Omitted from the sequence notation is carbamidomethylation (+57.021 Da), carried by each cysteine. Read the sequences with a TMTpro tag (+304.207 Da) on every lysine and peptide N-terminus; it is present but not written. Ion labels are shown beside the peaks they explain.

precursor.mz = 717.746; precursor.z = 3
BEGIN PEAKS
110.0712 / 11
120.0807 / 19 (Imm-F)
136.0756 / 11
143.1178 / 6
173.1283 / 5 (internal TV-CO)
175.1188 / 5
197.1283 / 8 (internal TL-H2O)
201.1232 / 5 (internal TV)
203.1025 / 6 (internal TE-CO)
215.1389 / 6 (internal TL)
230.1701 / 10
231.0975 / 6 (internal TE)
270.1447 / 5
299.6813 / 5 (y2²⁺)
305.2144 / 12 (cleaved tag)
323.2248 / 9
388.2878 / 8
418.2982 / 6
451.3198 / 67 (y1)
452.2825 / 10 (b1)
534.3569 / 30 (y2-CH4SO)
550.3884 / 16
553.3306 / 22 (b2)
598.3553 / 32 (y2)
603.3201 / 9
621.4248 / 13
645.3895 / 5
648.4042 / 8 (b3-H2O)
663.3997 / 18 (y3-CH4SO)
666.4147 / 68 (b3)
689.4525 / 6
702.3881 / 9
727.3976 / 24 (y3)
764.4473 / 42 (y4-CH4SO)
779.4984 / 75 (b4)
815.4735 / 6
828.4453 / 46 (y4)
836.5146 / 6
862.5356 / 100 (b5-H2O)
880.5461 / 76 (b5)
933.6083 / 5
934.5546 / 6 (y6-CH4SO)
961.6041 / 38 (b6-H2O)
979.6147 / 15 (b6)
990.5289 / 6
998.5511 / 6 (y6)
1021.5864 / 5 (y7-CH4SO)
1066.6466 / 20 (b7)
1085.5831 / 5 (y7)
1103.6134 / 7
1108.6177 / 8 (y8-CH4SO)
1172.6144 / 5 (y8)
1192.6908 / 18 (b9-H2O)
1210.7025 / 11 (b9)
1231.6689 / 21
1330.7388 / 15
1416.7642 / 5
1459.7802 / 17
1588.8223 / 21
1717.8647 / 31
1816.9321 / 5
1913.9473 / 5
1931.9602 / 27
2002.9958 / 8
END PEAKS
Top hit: FTLLTVSSGITEM[Oxidation]K
Assignment confidence: firm
Chemical formula: C84[13C]14H165N17[15N]4O29S; Explained intensity: 73%; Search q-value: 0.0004

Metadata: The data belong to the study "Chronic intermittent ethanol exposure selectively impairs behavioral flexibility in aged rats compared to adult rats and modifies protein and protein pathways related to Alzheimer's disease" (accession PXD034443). The material is from Rattus norvegicus. Experimental condition: material: hippocampus; time: young adult (8 weeks old at start); tmt mix: ethanol gavage and water gavage rats; fraction: 20. Digestion of the proteins employed trypsin. Instrument used: Q Exactive HF.